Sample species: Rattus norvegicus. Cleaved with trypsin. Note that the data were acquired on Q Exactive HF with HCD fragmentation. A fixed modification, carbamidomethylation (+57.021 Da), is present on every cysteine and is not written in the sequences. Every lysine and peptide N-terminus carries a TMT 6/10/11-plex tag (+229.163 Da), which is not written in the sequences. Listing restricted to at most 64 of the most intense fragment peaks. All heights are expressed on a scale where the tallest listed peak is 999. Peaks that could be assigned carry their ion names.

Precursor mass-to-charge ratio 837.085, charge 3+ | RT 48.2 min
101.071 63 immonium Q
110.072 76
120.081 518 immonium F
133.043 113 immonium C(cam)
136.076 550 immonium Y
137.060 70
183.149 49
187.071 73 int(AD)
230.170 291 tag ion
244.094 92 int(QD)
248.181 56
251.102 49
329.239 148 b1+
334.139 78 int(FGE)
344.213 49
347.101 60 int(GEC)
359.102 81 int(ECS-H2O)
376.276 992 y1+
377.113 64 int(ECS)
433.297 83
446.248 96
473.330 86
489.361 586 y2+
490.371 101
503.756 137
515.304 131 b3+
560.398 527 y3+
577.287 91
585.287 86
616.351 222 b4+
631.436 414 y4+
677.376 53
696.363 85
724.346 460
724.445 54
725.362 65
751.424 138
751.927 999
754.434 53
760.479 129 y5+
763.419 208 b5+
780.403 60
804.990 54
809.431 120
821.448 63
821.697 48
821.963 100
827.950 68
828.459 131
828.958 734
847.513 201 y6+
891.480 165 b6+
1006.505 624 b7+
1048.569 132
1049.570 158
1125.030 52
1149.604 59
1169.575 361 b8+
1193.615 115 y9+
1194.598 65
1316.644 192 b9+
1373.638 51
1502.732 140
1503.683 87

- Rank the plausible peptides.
  VADTFQDYFGECSEAAIK 0.99

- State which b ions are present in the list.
  b1, b3, b4, b5, b6, b7, b8 and b9.

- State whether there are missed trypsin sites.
  Count: 0.